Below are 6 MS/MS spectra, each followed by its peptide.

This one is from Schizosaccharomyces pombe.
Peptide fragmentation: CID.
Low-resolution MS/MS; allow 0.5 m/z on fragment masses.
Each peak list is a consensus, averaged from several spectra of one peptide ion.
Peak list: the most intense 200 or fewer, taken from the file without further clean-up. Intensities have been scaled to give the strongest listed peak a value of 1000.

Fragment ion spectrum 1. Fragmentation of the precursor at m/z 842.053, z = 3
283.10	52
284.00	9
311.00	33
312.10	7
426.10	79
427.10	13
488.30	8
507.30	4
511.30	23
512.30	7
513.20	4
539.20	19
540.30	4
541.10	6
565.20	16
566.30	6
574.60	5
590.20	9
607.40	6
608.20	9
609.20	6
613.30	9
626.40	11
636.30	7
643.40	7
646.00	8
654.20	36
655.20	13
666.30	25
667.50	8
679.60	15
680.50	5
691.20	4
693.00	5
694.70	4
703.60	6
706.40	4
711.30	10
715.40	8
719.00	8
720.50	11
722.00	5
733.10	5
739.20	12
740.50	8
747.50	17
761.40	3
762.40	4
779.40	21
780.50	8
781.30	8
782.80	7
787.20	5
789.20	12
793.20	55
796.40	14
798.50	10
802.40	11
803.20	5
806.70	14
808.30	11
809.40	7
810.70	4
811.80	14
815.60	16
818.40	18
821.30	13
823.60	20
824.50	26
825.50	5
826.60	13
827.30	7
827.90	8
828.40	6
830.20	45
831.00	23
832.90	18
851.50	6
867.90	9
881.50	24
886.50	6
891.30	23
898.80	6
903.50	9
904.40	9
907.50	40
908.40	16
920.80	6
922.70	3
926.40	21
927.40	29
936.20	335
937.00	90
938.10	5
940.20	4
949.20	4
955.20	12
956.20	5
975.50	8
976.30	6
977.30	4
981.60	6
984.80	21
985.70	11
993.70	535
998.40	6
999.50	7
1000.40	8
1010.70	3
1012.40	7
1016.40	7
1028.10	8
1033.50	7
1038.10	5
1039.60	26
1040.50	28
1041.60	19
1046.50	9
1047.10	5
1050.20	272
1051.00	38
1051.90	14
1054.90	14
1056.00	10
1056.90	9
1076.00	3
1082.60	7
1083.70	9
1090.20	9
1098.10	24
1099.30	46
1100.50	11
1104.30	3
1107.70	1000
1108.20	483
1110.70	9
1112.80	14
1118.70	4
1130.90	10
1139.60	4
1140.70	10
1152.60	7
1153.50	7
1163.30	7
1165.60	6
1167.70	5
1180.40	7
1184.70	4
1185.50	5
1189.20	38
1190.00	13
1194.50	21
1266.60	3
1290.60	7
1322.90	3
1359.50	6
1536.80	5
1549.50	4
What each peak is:
a2	283.10
b2	311.00
b3	426.10
b3 isotope	427.10
b5	654.20
b5 isotope	655.20
y15^2+	907.50
y16^2+	936.20
y17^2+	993.70
y18^2+	1050.20
y19^2+	1107.70
y20^2+	1189.20
Candidate: FYDLDGNDFFWESNASKPFPK
Match confidence: 90%
Alternative assignments: none close

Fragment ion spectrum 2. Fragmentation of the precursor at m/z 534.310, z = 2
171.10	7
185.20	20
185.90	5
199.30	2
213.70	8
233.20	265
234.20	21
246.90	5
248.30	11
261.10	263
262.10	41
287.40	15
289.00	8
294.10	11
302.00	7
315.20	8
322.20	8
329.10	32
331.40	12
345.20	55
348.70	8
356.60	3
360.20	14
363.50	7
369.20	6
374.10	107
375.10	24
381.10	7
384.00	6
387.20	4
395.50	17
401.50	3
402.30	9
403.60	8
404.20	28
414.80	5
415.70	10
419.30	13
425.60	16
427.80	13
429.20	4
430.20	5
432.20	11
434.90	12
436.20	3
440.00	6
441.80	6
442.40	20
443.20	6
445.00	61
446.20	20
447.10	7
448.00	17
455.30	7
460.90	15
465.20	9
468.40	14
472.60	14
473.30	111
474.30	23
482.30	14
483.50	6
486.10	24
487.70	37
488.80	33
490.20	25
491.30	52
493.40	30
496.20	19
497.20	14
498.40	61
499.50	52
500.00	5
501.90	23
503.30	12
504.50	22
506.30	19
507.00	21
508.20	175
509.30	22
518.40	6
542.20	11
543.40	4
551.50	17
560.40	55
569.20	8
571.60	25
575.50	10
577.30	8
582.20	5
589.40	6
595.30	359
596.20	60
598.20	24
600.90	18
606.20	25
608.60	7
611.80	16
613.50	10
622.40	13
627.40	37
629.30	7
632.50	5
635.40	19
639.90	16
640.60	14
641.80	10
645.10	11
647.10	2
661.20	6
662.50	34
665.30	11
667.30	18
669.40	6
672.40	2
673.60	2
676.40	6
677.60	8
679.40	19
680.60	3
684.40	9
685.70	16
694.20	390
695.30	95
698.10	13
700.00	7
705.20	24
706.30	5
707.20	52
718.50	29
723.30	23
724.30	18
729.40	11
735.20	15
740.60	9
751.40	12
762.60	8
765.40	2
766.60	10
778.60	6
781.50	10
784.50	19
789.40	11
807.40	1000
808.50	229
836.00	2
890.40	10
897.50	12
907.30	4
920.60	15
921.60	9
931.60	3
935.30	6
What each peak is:
a2	233.20
b2	261.10
y3	345.20
b3	374.10
b3 isotope	375.10
y7^2+	404.20
b4	473.30
b4 isotope	474.30
y4-18	490.20
y4	508.20
y4 isotope	509.30
b5	560.40
y5	595.30
y5 isotope	596.20
y6	694.20
y6 isotope	695.30
b6	723.30
y7	807.40
y7 isotope	808.50
Candidate: FILVSYPTK
Match confidence: 99%
Alternative assignments: none close

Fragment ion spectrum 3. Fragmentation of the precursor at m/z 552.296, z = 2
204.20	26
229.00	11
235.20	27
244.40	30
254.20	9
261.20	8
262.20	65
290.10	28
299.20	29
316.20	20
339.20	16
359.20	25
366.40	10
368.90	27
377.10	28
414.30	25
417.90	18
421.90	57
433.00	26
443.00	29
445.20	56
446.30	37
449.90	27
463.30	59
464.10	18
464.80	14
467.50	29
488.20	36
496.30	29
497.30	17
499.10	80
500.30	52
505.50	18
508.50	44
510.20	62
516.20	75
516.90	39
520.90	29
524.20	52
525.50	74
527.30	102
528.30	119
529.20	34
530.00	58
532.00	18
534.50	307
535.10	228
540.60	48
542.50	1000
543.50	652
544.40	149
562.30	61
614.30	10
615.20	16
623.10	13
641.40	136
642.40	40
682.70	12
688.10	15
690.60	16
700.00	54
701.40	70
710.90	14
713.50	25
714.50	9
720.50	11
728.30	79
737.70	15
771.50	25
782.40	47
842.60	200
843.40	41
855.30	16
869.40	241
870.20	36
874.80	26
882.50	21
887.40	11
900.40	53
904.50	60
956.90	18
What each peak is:
y2	204.20
b2	262.20
y3-18	299.20
b3-17	359.20
b4	463.30
b4 isotope	464.10
y6	542.50
b5	562.30
y7	641.40
y9	842.60
y9 isotope	843.40
b9-18	882.50
b9	900.40
Candidate: FNNSVPGALGK
Match confidence: 99%
Alternative assignments: none close

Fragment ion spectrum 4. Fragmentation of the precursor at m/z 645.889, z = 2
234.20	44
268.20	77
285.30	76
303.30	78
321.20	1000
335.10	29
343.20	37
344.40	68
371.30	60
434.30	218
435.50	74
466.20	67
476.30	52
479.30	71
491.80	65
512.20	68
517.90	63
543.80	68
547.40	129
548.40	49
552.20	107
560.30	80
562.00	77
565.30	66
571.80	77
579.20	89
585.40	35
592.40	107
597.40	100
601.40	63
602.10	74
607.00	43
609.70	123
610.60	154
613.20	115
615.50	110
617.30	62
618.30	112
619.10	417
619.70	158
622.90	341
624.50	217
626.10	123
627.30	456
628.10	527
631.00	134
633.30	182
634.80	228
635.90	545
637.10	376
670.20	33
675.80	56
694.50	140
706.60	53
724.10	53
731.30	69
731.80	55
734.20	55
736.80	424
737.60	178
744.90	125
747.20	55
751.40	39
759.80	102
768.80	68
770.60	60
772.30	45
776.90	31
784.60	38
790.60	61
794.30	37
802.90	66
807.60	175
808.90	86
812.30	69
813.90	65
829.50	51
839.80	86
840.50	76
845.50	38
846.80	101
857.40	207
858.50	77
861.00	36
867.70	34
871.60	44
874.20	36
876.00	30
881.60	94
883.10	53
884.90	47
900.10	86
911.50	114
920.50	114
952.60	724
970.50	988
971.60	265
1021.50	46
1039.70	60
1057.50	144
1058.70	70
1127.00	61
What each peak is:
y2	234.20
y3-18	303.30
y3	321.20
a4	343.20
b4	371.30
y4	434.30
y5	547.40
y5 isotope	548.40
b6	597.40
y11^2+	610.60
y6	694.50
y7	807.60
b8	857.40
b8 isotope	858.50
y8	920.50
b9-18	952.60
b9	970.50
b9 isotope	971.60
b10-18	1039.70
b10	1057.50
b10 isotope	1058.70
Candidate: ASVLLLM[+15.9949]LISSK
Match confidence: 99%
Alternative assignments: none close

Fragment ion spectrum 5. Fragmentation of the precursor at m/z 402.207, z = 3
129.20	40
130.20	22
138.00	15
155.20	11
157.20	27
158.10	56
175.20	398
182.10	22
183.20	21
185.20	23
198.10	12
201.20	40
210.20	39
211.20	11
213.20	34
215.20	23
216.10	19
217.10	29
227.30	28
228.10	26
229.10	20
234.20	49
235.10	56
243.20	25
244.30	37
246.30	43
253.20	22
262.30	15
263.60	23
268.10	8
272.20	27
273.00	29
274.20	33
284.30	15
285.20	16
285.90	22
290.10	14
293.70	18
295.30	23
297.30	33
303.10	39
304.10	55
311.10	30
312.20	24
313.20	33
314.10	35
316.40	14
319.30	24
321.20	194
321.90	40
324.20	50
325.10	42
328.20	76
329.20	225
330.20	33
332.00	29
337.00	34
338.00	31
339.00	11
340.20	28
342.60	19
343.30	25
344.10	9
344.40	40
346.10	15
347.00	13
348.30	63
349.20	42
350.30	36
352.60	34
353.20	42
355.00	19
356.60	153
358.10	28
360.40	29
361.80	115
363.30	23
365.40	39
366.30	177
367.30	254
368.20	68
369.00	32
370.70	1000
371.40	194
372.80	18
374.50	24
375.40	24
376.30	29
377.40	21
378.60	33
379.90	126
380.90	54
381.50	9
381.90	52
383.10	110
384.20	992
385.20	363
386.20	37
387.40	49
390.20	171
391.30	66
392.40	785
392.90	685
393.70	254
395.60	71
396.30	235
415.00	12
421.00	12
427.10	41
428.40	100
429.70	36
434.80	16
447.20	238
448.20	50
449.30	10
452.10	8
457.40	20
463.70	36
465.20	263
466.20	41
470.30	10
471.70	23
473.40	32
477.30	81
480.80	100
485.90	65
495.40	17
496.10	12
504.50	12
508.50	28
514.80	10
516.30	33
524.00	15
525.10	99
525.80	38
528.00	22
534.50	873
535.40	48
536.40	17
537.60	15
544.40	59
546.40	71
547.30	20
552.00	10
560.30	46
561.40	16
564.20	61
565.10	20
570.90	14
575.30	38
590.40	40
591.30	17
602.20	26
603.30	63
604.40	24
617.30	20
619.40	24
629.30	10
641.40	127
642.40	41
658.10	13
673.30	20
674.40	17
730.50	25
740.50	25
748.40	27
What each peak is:
y1	175.20
b2	235.10
y6^2+	321.20
y3	329.20
y10^3+	356.60
y7-18^2+	361.80
y7^2+	370.70
parent-18^3+	396.30
y8^2+	428.40
b4-18	447.20
b4-18 isotope	448.20
y4	457.40
b4	465.20
b4 isotope	466.20
y10^2+	534.50
y5	544.40
y6	641.40
y6 isotope	642.40
y7	740.50
b7	748.40
Candidate: HPDDVPSKPGR
Match confidence: 99%
Alternative assignments: none close

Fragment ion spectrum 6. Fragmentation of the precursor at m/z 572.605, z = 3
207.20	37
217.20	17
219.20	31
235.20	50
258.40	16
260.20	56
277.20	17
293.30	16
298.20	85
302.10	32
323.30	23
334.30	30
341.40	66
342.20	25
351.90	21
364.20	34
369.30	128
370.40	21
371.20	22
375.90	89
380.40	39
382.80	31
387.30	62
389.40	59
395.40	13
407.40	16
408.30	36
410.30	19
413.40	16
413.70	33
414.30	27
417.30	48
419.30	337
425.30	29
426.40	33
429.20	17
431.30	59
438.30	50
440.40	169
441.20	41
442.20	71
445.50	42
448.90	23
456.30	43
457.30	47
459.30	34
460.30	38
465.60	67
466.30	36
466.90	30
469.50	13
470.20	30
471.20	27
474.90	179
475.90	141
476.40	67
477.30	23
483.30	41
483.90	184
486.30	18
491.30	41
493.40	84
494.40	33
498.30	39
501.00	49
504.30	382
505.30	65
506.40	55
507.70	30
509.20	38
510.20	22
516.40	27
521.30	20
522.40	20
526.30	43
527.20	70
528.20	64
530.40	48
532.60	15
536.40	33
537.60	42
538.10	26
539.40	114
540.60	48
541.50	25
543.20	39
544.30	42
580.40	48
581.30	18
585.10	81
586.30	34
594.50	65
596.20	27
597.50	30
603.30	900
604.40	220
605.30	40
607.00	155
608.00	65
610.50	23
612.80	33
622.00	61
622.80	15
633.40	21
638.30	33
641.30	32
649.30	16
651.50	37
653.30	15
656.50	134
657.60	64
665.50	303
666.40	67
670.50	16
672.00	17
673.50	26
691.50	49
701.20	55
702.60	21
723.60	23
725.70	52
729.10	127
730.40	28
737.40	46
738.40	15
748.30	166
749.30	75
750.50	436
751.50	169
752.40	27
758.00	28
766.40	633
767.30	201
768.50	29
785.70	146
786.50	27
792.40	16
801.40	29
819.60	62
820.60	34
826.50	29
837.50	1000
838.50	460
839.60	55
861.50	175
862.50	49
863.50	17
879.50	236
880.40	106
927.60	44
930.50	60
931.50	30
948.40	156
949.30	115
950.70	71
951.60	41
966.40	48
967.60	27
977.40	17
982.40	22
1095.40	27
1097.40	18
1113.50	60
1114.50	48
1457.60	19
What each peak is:
y2	260.20
b3-18	298.20
b4-18	369.30
b4-18 isotope	370.40
y6^2+	375.90
b4	387.30
y3	389.40
y7^2+	419.30
b8^2+	440.40
b9-18^2+	474.90
b9^2+	483.90
y4	504.30
y4 isotope	505.30
b6 or y5	603.30
b11^2+	607.00
y11-18^2+	656.50
y11^2+	665.50
b13^2+	729.10
b7-18	748.30
b7-18 isotope	749.30
y6	750.50
y6 isotope	751.50
b7	766.40
b7 isotope	767.30
b14^2+	785.70
y7	837.50
y7 isotope	838.50
b8-18	861.50
b8-18 isotope	862.50
b8	879.50
b8 isotope	880.40
b9-18	948.40
b9-18 isotope	949.30
b9	966.40
b9 isotope	967.60
b10	1113.50
b10 isotope	1114.50
Candidate: EDAASEYISFVDELK
Match confidence: 99%
Alternative assignments: none close